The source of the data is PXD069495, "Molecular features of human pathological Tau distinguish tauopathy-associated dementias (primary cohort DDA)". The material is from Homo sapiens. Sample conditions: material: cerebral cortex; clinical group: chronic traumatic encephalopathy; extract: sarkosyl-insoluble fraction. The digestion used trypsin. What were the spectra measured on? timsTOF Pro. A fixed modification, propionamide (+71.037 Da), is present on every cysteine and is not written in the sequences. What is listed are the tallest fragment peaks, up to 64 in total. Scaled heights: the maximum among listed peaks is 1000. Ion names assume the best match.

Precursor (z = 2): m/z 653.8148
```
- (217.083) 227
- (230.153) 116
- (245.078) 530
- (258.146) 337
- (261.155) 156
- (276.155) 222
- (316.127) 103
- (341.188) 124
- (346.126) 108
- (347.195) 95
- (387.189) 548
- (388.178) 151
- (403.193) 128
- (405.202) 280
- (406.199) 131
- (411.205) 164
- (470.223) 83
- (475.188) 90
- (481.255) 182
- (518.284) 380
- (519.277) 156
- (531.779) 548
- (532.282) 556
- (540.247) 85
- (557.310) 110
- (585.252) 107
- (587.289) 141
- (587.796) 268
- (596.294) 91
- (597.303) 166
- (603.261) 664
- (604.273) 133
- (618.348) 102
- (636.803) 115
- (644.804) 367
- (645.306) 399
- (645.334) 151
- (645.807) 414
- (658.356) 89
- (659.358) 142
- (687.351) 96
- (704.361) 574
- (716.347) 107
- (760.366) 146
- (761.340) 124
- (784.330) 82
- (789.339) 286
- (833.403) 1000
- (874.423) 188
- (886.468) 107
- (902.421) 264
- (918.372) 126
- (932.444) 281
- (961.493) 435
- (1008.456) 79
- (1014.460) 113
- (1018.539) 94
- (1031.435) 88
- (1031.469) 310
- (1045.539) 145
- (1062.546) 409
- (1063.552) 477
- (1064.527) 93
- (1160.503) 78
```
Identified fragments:
| m/z | ion |
|---|---|
| 276.155 | y2 |
| 405.202 | y3 |
| 518.284 | y4 |
| 704.361 | y5 |
| 833.403 | y6 |
| 961.493 | y7 |
| 481.255 | y7++ |
| 1062.546 | y8 |
| 531.779 | y8++ |
| 596.294 | y9++ |
| 245.078 | b2 |
| 346.126 | b3 |
| 603.261 | b5 |
| 789.339 | b6 |
| 902.421 | b7 |
| 1031.469 | b8 |
| 1160.503 | b9 |
| 258.146 | y2-H2O |
| 387.189 | y3-H2O |
| 388.178 | y3-NH3 |
| 1045.539 | y8-NH3 |
| 587.289 | y9-H2O++ |
| 587.796 | y9-NH3++ |
| 585.252 | b5-H2O |
| 1014.460 | b8-NH3 |
| 217.083 | a2 |
| 644.804 | p-H2O++ |
| 645.306 | p-NH3++ |
| 316.127 | internal EW |
| 557.310 | internal KEWI |
| 532.282 | y8++ M+1 |
| 645.807 | p-NH3++ M+1 |
| 1063.552 | y8 M+1 |
Sequence: DETKEWIEEK
Certainty: 99%
Molecular formula: C57H87N13O22
Cleavages seen: 9 of 9
Peptide ends: one end was not made by the enzyme
Order not fixed by the main ion series: none